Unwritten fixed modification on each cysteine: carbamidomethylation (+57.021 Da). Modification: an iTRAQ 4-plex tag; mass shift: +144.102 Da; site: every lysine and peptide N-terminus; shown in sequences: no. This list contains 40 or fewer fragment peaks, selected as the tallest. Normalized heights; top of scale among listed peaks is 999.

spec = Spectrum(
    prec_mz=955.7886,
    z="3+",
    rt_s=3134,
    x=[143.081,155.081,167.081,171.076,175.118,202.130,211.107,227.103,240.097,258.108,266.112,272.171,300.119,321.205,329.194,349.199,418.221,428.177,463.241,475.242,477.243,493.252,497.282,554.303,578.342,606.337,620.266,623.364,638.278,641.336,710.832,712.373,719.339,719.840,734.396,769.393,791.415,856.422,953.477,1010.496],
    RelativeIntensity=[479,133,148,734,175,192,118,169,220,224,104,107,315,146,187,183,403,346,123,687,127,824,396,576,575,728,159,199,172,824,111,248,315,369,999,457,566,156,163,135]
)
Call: GFSGLQGP(+15.99)P(+15.99)GPP(+15.99)GSP(+15.99)GEQGPSGASGPAGPR
ID confidence: 0.35
Other contenders: GFSGLQGPP(+15.99)GP(+15.99)P(+15.99)GSP(+15.99)GEQGPSGASGPAGPR, probability 0.30
Assigned peaks, taking the likeliest candidate: int. GP(+15.99)-CO at 143.081, int. GP at 155.081, int. GP(+15.99) at 171.076, y1 at 175.118, b1 at 202.130, int. PP(+15.99) at 211.107, int. P(+15.99)P(+15.99) at 227.103, int. EQ-H2O at 240.097, int. EQ at 258.108, y2 at 272.171, int. P(+15.99)GE at 300.119, a2 at 321.205, y3 at 329.194, b2 at 349.199, b3-H2O at 418.221, int. P(+15.99)GEQ at 428.177, b4-H2O at 475.242, y11^2 at 477.243, b4 at 493.252, y5 at 497.282, y6 at 554.303, a5 at 578.342, b5 at 606.337, y7 at 641.336, y16-NH3^2 at 710.832, y8 at 712.373, y16^2 at 719.339, y16^2 13C at 719.840, b6 at 734.396, y9 at 769.393, b7 at 791.415, y10 at 856.422, y11 at 953.477, y12 at 1010.496

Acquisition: Material from Homo sapiens was analysed. Protease for the digest: trypsin. The measurements used LTQ Orbitrap as the mass spectrometer and HCD for fragmentation.